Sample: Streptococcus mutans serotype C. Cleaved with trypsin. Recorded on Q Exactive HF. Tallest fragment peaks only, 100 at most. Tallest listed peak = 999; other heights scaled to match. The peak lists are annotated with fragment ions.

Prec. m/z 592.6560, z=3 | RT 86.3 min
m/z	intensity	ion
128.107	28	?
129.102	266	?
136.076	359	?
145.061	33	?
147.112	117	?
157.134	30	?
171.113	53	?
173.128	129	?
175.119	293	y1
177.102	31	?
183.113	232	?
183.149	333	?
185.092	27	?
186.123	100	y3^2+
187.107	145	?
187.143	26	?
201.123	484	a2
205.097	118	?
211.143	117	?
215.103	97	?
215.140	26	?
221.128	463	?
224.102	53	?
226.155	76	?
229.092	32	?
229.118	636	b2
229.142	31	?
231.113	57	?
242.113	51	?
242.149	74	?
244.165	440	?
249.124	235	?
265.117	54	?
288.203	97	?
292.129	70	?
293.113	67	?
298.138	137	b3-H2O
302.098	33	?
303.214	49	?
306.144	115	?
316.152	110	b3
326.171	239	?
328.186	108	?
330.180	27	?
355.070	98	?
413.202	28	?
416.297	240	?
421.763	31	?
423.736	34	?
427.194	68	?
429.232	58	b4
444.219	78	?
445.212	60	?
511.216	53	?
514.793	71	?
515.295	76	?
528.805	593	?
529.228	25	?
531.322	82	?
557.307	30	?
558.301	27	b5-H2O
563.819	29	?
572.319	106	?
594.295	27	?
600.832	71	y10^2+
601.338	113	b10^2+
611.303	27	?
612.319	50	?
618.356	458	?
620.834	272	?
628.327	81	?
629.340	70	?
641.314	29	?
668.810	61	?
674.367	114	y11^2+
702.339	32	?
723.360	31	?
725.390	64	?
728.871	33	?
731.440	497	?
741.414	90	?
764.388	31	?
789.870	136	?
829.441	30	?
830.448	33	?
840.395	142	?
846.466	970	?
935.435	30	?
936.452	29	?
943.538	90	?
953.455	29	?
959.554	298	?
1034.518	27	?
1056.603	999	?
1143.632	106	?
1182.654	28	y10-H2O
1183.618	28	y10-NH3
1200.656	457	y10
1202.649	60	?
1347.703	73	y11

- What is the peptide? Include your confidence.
  LDSIFRELNLM[Oxidation]GVPR
Probability correct: 85%